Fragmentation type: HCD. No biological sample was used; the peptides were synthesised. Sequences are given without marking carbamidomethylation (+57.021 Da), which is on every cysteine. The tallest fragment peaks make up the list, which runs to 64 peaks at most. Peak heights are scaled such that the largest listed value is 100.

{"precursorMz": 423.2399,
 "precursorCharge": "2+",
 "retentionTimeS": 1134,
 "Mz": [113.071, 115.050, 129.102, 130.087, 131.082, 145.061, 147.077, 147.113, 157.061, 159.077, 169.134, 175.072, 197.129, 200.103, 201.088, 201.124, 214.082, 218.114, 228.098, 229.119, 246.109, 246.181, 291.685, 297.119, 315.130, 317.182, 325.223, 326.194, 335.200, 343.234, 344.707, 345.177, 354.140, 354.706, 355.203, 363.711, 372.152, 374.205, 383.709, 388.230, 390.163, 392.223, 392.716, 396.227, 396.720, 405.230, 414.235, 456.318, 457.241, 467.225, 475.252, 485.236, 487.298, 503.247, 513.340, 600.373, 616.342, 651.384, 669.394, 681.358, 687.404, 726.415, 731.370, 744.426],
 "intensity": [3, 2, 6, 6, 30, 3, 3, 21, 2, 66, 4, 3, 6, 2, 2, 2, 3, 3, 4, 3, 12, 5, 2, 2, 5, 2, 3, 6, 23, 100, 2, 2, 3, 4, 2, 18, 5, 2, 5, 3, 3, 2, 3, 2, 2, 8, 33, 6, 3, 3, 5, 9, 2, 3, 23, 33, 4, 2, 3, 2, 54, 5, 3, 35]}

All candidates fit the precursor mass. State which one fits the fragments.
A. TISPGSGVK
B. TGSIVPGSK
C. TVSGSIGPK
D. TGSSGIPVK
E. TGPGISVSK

D, sequence TGSSGIPVK. Compare the matched b and y ions: 3 for A, 6 for B, 4 for C, 12 for D and 4 for E.

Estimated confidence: almost certain
Ion assignments:
y3	343.23
b2	159.08
y7	687.40
y8	744.43
y6	600.37
prec-H2O++	414.24
a2	131.08
y5	513.34
y7-H2O++	335.20
y1	147.11
y8-H2O++	363.71
b3	246.11
b6-H2O	485.24
internal PV	197.13
y1-NH3	130.09
y4	456.32
y1-H2O	129.10
b5-H2O	372.15
b4-H2O	315.13
y2	246.18
a6	475.25
y8-H2O	726.42
b3-H2O	228.10
internal PV-CO	169.13
y3-H2O	325.22
b6	503.25
internal SS	175.07
a3	218.11
y7-H2O	669.39
b5	390.16
internal SS-CO	147.08
internal GS	145.06
y6-H2O++	291.69
internal SS-H2O	157.06
internal SSGI	345.18
b8-H2O	681.36